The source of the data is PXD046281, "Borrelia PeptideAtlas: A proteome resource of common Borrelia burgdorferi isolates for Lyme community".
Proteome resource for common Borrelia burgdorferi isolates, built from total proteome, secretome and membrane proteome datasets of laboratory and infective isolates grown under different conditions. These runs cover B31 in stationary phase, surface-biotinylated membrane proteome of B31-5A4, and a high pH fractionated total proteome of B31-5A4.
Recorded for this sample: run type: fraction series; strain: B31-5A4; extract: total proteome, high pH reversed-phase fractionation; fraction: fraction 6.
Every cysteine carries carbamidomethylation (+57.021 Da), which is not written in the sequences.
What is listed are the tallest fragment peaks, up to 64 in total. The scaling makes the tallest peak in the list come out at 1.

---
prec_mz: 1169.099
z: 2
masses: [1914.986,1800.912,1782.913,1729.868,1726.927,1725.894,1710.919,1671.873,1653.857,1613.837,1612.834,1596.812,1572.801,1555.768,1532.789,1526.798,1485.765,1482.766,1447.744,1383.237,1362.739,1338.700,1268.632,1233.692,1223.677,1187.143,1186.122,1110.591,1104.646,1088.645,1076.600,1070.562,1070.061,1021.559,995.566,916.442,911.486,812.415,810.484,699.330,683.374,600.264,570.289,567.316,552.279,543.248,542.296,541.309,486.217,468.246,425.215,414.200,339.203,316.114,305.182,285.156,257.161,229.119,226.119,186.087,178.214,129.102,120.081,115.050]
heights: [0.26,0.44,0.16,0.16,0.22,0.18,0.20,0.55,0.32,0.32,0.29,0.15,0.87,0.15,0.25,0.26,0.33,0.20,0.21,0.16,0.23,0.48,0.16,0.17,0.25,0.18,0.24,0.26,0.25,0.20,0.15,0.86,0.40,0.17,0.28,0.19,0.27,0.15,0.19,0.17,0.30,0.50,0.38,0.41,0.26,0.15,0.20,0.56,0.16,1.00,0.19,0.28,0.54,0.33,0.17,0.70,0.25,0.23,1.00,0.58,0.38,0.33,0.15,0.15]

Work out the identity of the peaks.
y3 = 305.182, y5 = 541.309, y8 = 810.484, y10 = 995.566, y11 = 1110.591, y12 = 1223.677, y13 = 1338.700, y14 = 1485.765, y15 = 1572.801, y16 = 1671.873, y17 = 1800.912, y20^2+ = 1070.061, y1-18 = 129.102, y15-17 = 1555.768, y16-18 = 1653.857, y17-18 = 1782.913, NGI internal = 285.156, PQI internal = 339.203, IDAN internal = 414.200, PQIE internal = 468.246, PQIEV internal = 567.316, immonium F = 120.081, y20^2+ iso1 = 1070.562

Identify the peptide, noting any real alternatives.
  [Acetyl]-GVPQIEVSFDIDANGIVHVSAK (90%)

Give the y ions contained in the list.
y3, y5, y8, y10, y11, y12, y13, y14, y15, y16, y17 and y20.